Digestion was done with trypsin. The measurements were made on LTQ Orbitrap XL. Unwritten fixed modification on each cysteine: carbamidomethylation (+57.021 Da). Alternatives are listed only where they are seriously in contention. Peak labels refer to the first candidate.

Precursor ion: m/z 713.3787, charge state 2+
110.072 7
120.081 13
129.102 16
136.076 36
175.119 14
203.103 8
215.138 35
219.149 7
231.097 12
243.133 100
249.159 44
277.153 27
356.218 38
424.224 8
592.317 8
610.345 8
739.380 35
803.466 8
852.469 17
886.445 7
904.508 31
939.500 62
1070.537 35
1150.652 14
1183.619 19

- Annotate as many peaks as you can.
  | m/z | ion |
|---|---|
| 175.119 | y1 |
| 610.345 | y5 |
| 739.380 | y6 |
| 852.469 | y7 |
| 939.500 | y8 |
| 1070.537 | y9 |
| 1183.619 | y10 |
| 592.317 | y10^2 |
| 243.133 | b2 |
| 356.218 | b3 |
| 215.138 | a2 |
| 110.072 | immonium H |

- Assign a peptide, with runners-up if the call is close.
  LELMSIENALHR (secure)

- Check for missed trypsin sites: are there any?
  Missed sites: 0.